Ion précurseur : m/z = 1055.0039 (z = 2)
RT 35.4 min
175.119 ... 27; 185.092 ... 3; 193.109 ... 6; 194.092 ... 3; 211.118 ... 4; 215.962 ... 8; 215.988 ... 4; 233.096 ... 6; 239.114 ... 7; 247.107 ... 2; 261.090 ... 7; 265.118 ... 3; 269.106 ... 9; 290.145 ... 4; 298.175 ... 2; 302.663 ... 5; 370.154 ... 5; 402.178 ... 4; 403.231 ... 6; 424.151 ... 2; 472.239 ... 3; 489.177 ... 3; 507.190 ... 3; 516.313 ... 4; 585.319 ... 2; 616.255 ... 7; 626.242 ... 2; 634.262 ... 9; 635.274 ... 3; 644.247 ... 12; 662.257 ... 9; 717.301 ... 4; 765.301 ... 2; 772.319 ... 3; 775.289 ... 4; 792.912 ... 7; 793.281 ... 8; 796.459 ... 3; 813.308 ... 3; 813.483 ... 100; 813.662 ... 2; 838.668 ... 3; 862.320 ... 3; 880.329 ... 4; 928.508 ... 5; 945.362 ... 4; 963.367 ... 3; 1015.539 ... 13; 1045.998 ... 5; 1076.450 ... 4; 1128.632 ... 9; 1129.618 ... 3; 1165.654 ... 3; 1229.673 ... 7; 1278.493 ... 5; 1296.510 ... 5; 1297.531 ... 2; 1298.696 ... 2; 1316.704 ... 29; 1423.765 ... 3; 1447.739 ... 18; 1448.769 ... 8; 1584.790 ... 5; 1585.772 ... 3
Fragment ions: y1 (175.119), PS internal (185.092), TH-CO internal (211.118), a2 (233.096), TH internal (239.114), YT-H2O internal (247.107), b2 (261.090), YT internal (265.118), HM internal (269.106), y2 (290.145), PSL internal (298.175), THM internal (370.154), YTH internal (402.178), y3 (403.231), b3 (424.151), b4-H2O (507.190), y4 (516.313), a5 (634.262), b5-H2O (644.247), b5 (662.257), b6-H2O (775.289), y14++ (792.912), y7-NH3 (796.459), y7 (813.483), b7-H2O (862.320), b7 (880.329), y8 (928.508), b8-H2O (963.367), y9 (1015.539), p-H2O++ (1045.998), b9-H2O (1076.450), y10 (1128.632), y11 (1229.673), b11-H2O (1278.493), b11 (1296.510), y12-H2O (1298.696), y12 (1316.704), y13 (1447.739), y14 (1584.790)
Candidate sequences:
1) EMYTHMSTLSDPSLIIDR (99%)
Modifications: none | Formula: C90H145N23O31S2 | Calculated monoisotopic mass: 2107.9918 Da | Bonds covered: 14 of 17 | Protein match: 1,4-alpha-glucan branching enzyme (EmuJ_000239850, A0A087W1Q2) | Neutral mass: 2107.993 Da | Order not fixed by the main ion series: E1-M2, P12-L14

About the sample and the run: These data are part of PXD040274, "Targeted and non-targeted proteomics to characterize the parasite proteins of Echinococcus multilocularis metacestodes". The origin of the sample is Echinococcus multilocularis. Conditions of this sample: material: metacestode vesicle tissue; method: nanoLC C18, Q Exactive, data-dependent label-free. Proteins were digested with trypsin. These are HCD spectra.